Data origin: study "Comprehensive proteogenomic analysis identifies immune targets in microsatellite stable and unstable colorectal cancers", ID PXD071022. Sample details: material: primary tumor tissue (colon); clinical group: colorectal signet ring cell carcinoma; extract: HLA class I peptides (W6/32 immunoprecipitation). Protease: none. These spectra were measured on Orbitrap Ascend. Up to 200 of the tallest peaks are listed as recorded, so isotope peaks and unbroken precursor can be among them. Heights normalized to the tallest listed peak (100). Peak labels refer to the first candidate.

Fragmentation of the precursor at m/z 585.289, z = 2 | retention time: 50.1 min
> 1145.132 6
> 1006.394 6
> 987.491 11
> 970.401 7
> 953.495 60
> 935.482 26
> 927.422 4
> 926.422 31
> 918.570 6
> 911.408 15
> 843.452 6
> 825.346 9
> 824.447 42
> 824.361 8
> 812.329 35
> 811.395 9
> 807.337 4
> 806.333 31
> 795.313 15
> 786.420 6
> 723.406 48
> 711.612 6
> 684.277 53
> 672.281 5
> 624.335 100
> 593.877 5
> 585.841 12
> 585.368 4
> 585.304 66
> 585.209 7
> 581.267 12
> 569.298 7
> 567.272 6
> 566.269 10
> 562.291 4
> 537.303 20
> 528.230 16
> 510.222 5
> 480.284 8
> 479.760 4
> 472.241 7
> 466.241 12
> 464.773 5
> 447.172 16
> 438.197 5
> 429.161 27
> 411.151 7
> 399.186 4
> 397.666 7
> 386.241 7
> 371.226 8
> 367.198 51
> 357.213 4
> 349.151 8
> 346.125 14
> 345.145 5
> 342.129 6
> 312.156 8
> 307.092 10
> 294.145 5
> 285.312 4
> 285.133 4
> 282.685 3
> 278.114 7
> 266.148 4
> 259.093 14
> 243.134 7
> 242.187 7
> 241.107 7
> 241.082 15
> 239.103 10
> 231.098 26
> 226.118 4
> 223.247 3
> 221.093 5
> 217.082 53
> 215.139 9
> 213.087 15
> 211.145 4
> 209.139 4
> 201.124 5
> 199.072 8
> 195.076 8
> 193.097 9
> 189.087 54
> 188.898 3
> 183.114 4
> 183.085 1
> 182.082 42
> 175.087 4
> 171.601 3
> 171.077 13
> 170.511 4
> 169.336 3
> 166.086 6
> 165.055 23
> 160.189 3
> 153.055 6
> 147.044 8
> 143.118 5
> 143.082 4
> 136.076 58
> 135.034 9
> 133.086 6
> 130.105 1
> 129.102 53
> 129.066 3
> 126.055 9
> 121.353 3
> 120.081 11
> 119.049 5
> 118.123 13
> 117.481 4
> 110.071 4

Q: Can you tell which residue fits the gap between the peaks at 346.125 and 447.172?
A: The two peaks differ by 101.047; this matches threonine (T), residue mass 101.048.

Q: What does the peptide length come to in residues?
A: The peptide is 11 residues long.

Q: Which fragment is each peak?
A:
136.076 immonium Y
182.082 y1
183.085 y1 iso1
183.114 int. TV-H2O
189.087 a2
199.072 b2-H2O
201.124 int. TV
213.087 int. ET-H2O
217.082 b2
221.093 y2-H2O
231.098 int. ET
239.103 y2
241.082 int. EE-H2O
242.187 int. LK
259.093 int. EE
346.125 b3
357.213 int. VSGL
367.198 y3
386.241 int. SGLK
429.161 b4-H2O
447.172 b4
466.241 b9++
480.284 y4
528.230 b5-H2O
537.303 y5
624.335 y6
672.281 b7-H2O
723.406 y7
824.447 y8
935.482 y9-H2O
953.495 y9

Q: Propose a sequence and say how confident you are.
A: SEETVSGLKGY
Estimated probability: 0.99

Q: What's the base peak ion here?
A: The peak at m/z 624.335 comes from y6, that is, the last 6 residues (SGLKGY), charge 1+.